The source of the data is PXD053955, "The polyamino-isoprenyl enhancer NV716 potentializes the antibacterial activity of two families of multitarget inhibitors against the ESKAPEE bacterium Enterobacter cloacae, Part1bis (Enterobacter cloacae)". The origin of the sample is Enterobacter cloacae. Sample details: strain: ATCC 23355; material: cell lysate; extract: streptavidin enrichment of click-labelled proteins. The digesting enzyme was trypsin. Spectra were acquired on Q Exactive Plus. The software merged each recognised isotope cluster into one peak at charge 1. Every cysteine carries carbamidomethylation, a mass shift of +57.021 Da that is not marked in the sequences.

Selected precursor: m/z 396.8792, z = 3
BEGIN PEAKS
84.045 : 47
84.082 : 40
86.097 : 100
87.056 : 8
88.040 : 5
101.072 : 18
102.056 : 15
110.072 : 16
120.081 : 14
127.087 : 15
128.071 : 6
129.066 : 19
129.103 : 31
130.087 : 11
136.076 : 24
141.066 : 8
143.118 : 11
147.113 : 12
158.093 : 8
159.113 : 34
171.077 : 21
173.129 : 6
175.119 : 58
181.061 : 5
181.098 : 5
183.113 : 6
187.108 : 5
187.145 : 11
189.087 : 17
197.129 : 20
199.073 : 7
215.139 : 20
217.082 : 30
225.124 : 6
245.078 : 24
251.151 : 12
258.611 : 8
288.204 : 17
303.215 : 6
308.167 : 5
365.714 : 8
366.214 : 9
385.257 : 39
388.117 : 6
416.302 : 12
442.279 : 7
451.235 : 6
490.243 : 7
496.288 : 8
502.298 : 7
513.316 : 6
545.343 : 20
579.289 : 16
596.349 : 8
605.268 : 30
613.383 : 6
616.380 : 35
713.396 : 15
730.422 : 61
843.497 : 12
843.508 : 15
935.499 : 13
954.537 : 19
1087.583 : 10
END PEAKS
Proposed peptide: TDELNAELKR
Match confidence: very high
Modified residues: none; Monoisotopic mass: 1187.6146 Da; Precursor mass error: +1.0 ppm; Explained intensity: 48%; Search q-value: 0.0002; Measured neutral mass: 1187.616 Da
Ion assignments:
m/z 175.119: y1
m/z 303.215: y2
m/z 416.302: y3
m/z 545.343: y4
m/z 616.380: y5
m/z 730.422: y6
m/z 365.714: y6++
m/z 843.508: y7
m/z 1087.583: y9
m/z 217.082: b2
m/z 158.093: y1-NH3
m/z 713.396: y6-NH3
m/z 954.537: y8-H2O
m/z 199.073: b2-H2O
m/z 189.087: a2
m/z 84.045: imm. E-H2O
m/z 84.082: imm. K-NH3
m/z 86.097: imm. L/I
m/z 87.056: imm. N
m/z 88.040: imm. D
m/z 102.056: imm. E